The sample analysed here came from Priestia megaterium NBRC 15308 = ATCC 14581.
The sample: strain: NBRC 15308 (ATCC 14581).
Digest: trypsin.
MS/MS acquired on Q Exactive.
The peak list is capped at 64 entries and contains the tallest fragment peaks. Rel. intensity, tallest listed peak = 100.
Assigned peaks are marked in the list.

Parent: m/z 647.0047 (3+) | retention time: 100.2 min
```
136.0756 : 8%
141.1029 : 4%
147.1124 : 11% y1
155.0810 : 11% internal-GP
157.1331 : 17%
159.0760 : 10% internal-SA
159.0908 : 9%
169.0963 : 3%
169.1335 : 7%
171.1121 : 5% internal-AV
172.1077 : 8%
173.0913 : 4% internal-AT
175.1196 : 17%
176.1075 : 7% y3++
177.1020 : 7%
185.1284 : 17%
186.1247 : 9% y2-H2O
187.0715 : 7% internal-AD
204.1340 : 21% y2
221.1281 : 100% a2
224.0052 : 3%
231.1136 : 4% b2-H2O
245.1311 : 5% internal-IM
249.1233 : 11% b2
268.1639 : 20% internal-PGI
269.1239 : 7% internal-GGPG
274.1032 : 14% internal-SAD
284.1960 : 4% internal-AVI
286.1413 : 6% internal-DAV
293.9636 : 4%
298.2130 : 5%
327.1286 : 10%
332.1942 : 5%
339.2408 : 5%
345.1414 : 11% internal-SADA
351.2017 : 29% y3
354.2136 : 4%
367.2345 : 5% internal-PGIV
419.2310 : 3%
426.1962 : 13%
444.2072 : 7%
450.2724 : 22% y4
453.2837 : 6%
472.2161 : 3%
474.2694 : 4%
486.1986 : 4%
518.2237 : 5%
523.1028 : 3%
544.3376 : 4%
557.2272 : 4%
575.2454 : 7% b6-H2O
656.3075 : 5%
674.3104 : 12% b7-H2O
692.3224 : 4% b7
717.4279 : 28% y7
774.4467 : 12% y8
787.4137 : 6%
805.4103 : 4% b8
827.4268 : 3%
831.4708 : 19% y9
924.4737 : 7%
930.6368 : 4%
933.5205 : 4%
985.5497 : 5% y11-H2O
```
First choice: TFSADAVIMATGGPGIVFGK - 99%
Mods: none; Elemental formula: C88H139N21O26S; Calculated monoisotopic mass: 1937.9921 Da; Share of listed intensity explained: 65%; Backbone bonds with an ion: 10 of 19; Protein: succinate dehydrogenase (sdhA, A0A0B6AK92); Location: 186-205; Protein's organism: Priestia megaterium; Precursor neutral mass: 1937.992 Da; Order taken from the database: T1-F2, S3-V7, M9-T11, P14-I16